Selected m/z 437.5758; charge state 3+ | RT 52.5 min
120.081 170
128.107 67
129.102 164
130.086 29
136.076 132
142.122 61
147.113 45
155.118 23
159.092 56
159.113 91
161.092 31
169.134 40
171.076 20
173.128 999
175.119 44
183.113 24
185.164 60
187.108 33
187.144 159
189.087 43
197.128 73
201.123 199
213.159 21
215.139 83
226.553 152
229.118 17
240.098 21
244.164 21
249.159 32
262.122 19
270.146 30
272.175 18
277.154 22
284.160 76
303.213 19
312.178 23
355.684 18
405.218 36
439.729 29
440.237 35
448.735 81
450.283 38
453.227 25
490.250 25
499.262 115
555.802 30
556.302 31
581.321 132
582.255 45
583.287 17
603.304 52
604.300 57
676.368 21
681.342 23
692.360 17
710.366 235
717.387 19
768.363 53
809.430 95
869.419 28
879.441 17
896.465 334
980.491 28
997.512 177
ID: TVITSVEMFRK
Confidence: 0.99
Alternatives: none in contention
Formula: C58H99N15O17S | Precursor mass error: -0.6 ppm | Share of listed intensity explained: 75% | Bonds covered: 9 of 10 | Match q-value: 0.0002 | Neutral mass: 1309.706 Da | Residues the ladder does not order: T1-V2
Peak identities:
ion	m/z
a2	173.128
y7	896.465
y5	710.366
b2	201.123
y8	997.512
imm(F)	120.081
y1-H2O	129.102
internal-IT-CO	187.144
y4	581.321
y8++	499.262
y6	809.430
internal-SV-CO	159.113
internal-IT	215.139
y7++	448.735
internal-IT-H2O	197.128
internal-VI-CO	185.164
y1	147.113
internal-TS	189.087
y3	450.283
y6++	405.218
internal-SV	187.108
y9++ M+1	556.302
internal-TS-CO	161.092
y9++	555.802
y1-NH3	130.086
y7-H2O++	439.729
y8-NH3	980.491
y8-H2O++	490.250
b2-H2O	183.113
internal-VI	213.159
internal-TS-H2O	171.076
y2	303.213
y5++	355.684
y5-H2O	692.360
y7-NH3	879.441
internal-VE	229.118

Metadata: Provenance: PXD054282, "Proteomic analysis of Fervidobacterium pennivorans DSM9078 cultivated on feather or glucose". The sample material stems from Fervidobacterium pennivorans DSM 9078. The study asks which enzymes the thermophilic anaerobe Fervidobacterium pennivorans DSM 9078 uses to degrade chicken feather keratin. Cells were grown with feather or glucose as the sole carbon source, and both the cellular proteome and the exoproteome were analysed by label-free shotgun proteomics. Conditions of this sample: strain: DSM 9078; genome: CP003260. The proteins were cleaved with trypsin. Spectra were acquired on Orbitrap Exploris 480.